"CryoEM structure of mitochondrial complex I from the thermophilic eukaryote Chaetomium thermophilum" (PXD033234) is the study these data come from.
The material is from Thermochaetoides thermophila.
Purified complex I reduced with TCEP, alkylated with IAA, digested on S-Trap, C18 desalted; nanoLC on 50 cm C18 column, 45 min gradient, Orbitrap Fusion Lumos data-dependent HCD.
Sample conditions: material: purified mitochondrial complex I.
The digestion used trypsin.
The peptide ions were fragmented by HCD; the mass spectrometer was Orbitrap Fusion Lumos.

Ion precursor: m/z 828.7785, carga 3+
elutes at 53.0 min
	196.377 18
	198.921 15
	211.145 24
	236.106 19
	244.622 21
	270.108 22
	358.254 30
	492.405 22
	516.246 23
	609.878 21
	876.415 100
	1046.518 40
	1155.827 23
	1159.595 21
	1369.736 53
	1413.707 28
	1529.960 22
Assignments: 876.415: y8, 1369.736: y13, 1046.518: y10, 211.145: int(PL), 516.246: b5, 270.108: int(PGD), 1159.595: y11
Rank 1: FPGDVFPNLKPLLGLPMDSAEVK (0.60); else anything else (0.40)